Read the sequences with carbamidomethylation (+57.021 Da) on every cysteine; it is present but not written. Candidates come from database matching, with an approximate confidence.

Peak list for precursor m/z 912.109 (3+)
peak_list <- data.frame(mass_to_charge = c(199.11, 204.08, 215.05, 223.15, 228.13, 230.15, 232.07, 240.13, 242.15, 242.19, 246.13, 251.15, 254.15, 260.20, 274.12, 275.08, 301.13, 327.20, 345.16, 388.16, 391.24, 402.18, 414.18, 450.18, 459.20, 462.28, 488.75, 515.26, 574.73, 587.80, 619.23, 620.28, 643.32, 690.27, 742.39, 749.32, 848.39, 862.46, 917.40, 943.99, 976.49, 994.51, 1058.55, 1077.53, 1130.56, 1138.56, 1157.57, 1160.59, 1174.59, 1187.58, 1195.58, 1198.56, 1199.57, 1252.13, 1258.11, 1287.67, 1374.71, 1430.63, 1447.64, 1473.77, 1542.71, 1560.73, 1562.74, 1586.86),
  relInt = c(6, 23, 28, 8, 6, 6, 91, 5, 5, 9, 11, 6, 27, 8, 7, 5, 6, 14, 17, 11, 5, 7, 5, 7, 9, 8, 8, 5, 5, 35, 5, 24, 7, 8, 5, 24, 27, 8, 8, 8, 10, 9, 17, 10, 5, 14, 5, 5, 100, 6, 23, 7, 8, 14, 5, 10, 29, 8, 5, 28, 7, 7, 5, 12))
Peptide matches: {"ACLNCGATYHIVSIPTKVEGICDR": "99%"}
Elemental formula: C115H188N34O37S3
Cleavages seen: 18 of 23
Species: Roseburia intestinalis
Neutral mass: 2733.305 Da
Marked peaks:
mz,ion
1174.59,y10
232.07,b2
587.80,y10^2
1374.71,y12
1473.77,y13
848.39,y7
620.28,y5
749.32,y6
1195.58,y21^2
204.08,a2
345.16,b3
1058.55,y19^2
1252.13,y22^2
1138.56,y20^2
327.20,internal-PTK
1586.86,y14
246.13,internal-CL-28
388.16,internal-CLN
1077.53,y9
976.49,y8
1287.67,y11
994.51,y17^2
459.20,b4
488.75,y8^2
223.15,internal-HI-28
862.46,y15^2
943.99,y16^2
274.12,internal-CL
1542.71,b14-18
402.18,internal-TYH
450.18,y3
1560.73,b14
199.11,internal-PT
251.15,internal-HI
228.13,internal-LN
230.15,internal-TK
301.13,internal-YH
619.23,b5
1157.57,y10-17
275.08,internal-NC
1447.64,b13
515.26,internal-TYHI
574.73,b10^2

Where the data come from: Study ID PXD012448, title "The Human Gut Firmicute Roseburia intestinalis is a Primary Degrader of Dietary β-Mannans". The specimen is from Roseburia intestinalis L1-82. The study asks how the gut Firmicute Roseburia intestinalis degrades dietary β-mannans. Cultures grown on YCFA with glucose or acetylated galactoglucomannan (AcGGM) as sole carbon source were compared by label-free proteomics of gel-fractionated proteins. Experimental condition: strain: L1-82; genome: PRJNA30005; medium: YCFA with 0.5% glucose; time: mid-exponential phase. The peptides come from proteins digested with trypsin. Mass spectrometer Q Exactive, fragmentation HCD.